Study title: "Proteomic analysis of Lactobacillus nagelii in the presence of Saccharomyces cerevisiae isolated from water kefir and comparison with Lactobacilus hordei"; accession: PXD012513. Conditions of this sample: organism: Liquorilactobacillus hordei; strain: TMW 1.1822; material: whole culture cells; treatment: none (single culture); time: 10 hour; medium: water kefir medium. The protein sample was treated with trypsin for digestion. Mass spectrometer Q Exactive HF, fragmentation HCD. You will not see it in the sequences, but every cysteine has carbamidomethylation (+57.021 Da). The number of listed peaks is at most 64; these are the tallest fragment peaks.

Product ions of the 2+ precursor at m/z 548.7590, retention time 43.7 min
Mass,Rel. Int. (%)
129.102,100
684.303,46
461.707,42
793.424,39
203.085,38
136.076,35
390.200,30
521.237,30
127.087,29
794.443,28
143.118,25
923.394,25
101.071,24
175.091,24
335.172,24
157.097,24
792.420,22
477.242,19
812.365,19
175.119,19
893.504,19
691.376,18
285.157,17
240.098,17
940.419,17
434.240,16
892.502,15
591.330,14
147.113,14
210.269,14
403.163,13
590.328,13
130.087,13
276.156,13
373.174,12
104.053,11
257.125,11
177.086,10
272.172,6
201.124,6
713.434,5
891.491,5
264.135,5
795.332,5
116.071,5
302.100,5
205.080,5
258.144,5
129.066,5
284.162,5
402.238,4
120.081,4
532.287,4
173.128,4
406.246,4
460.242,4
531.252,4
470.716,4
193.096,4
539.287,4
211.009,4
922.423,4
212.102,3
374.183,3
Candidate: GVQQYMNEK
Confidence: 99%
Mods: none
Elemental formula: C46H73N13O16S
Precursor error: +1.4 ppm
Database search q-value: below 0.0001
From protein: GTP diphosphokinase (BSQ49_06605, A0A3S6QPB9)
Location: 15-23
Neutral mass: 1095.503 Da
Ion assignments: 129.10: a2+, 684.30: y5+, 461.71: y7-H2O++, 136.08: Imm-Y, 390.20: y3+, 521.24: y4+, 923.39: y7-NH3+, 101.07: Imm-Q, 157.10: b2+, 812.37: y6+, 285.16: b3+, 940.42: y7+, 147.11: y1+, 130.09: y1-NH3+, 276.16: y2+, 373.17: y3-NH3+, 104.05: Imm-M, 257.13: int(QQ), 795.33: y6-NH3+, 258.14: y2-H2O+, 470.72: y7++, 922.42: y7-H2O+
Probable second peptide in the scan: AMVTTISNTR/2 at m/z 547.29, with 175.12: y1+, 203.09: b2+, 477.24: y4+, 590.33: y5+, 691.38: y6+, 792.42: y7+, 891.49: y8+